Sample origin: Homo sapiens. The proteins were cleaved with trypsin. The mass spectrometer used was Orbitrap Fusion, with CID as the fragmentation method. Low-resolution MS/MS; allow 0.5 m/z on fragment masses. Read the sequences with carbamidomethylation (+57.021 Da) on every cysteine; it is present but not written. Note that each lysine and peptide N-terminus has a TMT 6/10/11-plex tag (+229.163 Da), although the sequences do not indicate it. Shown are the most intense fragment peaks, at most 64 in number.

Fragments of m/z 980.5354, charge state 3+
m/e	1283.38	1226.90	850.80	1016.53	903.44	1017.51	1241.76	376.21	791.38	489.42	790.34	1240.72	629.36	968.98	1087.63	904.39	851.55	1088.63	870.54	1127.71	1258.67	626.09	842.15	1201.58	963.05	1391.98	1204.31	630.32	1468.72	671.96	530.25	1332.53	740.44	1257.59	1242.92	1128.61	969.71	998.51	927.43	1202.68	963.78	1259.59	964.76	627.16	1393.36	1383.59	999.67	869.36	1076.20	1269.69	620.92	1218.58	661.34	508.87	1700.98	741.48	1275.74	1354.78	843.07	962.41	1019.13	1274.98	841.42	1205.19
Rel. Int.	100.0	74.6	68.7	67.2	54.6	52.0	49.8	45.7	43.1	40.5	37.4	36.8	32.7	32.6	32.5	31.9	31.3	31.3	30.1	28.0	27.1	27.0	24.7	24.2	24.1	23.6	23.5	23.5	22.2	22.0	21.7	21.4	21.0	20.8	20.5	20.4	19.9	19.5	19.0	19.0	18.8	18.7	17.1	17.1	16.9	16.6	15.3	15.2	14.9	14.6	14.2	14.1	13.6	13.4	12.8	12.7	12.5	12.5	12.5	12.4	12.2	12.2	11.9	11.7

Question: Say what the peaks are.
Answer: 376.21: y1 +K, 489.42: y2 +I, 740.44: y4 +NH, 869.36: y5 +E, 998.51: y6 +E, 1127.71: y7 +E, 1240.72: y8 +L, 620.92: y8++, 791.38: y11++ +LNI, 927.43: y14++ +NGT, 1019.13: y16++ +IA, 530.25: b3 +NSV, 661.34: b4 +M, 790.34: b5 +E, 903.44: b6 +L, 1016.53: b7 +I, 508.87: b7++, 1087.63: b8 +A, 1201.58: b9 +N, 1258.67: b10 +G, 850.80: b14++, 841.42: y12++ or b14-H2O++, 962.41: y15++ or b16-H2O++, 741.48: y4 iso1, 904.39: b6 iso1, 999.67: y6 iso1, 1017.51: b7 iso1, 1128.61: y7 iso1, 1202.68: b9 iso1, 1259.59: b10 iso1

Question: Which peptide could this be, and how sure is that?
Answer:
1. NSVMELIANGTLNILEEENHIK | 99%